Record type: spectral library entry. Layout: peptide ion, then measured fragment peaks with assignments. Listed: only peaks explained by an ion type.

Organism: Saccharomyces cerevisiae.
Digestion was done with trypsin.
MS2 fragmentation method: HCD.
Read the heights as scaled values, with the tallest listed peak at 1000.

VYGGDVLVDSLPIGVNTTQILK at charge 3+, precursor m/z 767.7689
129.104 : 337 (y1-H2O)
136.077 : 453 (imm Y)
147.114 : 295 (y1)
235.147 : 147 (a2)
263.143 : 192 (b2)
268.169 : 178 (int. PIG)
591.284 : 258 (b6)
592.364 : 523 (y11(2+))
703.443 : 160 (y6)
704.370 : 379 (b7)
785.427 : 150 (b8-H2O)
803.439 : 219 (b8)
817.487 : 402 (y7)
916.554 : 147 (y8)
973.581 : 614 (y9)
987.492 : 172 (b10-H2O)
1005.498 : 144 (b10)
1086.665 : 159 (y10)
1183.719 : 1000 (y11)
Estimated probability: 0.99